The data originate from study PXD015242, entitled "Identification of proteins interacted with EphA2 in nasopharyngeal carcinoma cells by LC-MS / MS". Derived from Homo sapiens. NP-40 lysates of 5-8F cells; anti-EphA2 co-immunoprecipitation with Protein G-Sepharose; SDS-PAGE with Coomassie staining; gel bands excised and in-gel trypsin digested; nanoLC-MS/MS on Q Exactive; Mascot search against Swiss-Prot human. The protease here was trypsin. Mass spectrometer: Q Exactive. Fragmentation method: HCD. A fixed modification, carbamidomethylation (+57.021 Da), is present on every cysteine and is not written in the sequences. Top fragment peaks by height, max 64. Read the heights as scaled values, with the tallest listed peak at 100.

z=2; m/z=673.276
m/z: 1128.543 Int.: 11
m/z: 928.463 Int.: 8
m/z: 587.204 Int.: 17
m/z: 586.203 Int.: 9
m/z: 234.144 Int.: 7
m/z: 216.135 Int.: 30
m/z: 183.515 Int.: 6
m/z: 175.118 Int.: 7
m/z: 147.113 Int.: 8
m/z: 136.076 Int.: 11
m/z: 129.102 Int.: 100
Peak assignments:
* 147.113 = y(1)
* 216.135 = b(2)
* 129.102 = y(1)-H2O
* 136.076 = imm Y
Best match: KSYQCNECEK
Conf.: possible
Precursor neutral mass: 1344.537 Da